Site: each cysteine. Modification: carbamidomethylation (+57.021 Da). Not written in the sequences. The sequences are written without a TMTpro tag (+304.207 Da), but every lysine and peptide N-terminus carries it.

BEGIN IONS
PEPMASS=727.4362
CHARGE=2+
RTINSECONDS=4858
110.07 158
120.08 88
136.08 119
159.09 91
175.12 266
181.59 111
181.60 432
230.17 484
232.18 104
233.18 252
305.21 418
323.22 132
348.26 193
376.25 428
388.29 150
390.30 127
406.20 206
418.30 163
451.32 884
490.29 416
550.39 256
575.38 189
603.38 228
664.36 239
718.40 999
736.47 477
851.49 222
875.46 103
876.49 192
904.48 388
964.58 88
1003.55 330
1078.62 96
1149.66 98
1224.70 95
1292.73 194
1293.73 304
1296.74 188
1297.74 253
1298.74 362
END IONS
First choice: ANIDWVK [confident]
Modified residues: only the fixed ones
Precursor mass error: -0.5 ppm
Intensity explained: 56%
Protein: Aminopeptidase N (Anpep, P97449)
Species: Mus musculus
Precursor neutral mass: 1452.858 Da
Residues the ladder does not order: none
Fragment matches: y1 451.32 | y2 550.39 | y3 736.47 | y4 851.49 | y5 964.58 | y6 1078.62 | b1 376.25 | b2 490.29 | b3 603.38 | b4 718.40 | b5 904.48 | b6 1003.55 | a1 348.26 | a3 575.38 | a5 876.49 | imm(W) 159.09 | cleaved tag 305.21

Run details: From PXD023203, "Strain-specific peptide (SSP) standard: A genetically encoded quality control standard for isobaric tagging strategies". The sample was prepared from Mus musculus. Experimental condition: material: liver; mixed channels: liver from 8 mouse strains (129S1/SvImJ, A/J, C57BL/6J, CAST/EiJ, NOD/ShiLtJ, NZO/HlLtJ, PWK/PhJ, WSB/EiJ). Enzyme: trypsin. Data were collected with HCD fragmentation on Orbitrap Eclipse.